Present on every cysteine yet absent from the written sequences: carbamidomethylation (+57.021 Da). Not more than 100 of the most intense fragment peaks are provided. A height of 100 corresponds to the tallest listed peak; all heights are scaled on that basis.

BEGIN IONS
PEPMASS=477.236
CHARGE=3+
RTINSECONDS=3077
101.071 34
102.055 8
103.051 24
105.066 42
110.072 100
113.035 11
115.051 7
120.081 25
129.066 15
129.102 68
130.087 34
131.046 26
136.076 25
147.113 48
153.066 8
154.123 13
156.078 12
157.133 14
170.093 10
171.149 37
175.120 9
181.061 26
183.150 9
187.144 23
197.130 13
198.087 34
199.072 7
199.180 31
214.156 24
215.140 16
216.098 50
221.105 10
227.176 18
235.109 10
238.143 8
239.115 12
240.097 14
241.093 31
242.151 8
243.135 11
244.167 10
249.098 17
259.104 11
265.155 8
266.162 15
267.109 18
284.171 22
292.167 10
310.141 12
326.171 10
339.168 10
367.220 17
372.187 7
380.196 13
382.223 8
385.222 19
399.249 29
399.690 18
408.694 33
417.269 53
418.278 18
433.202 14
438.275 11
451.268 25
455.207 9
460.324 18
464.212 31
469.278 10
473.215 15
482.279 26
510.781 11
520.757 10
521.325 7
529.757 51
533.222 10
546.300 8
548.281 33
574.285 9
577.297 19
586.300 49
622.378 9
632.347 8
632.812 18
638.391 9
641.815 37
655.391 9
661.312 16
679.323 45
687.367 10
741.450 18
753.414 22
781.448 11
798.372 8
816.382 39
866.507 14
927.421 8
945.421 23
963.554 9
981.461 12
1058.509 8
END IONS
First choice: [Carbamyl]-SQLLEHMYTHK (prob. 99%)
Formula: C62H96N18O19S | Theoretical neutral mass: 1428.6820 Da | Intensity explained: 56% | Bonds covered: 10 of 10 | Protein: Zinc finger and BTB domain-containing protein 25 (ZBTB25, P24278) | Residues: 362-372 | Taxon: Homo sapiens | Observed mass: 1428.686 Da
Labelled peaks:
mz,ion
101.071,imm. Q
102.055,imm. E
103.051,a1
110.072,imm. H
129.102,y1-H2O
130.087,y1-NH3
131.046,b1
136.076,imm. Y
147.113,y1
199.180,int(LL-CO)
214.156,int(QL-CO)
215.140,int(LE-CO)
221.105,int(TH-H2O)
227.176,int(LL)
239.115,int(TH)
241.093,b2-H2O
242.151,int(QL)
243.135,int(LE)
249.098,int(EH-H2O)
259.104,b2
266.162,y2-H2O
267.109,int(EH)
284.171,y2
372.187,b3
380.196,int(LEH)
385.222,y3
399.690,y6-H2O++
408.694,y6++
433.202,b7-NH3++
464.212,y7-H2O++
473.215,y7++
520.757,y8-H2O++
529.757,y8++
548.281,y4
577.297,y9-H2O++
586.300,y9++
641.815,y10-NH3++
661.312,y5-H2O
679.323,y5
798.372,y6-H2O
816.382,y6
927.421,y7-H2O
945.421,y7
1058.509,y8

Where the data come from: This sample is of Homo sapiens origin. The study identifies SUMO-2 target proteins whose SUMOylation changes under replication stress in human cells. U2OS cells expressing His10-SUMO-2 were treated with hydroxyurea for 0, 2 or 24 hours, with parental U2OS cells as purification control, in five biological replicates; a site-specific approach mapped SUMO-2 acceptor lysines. Proteolytic enzyme: trypsin. Note that fragmentation was by HCD.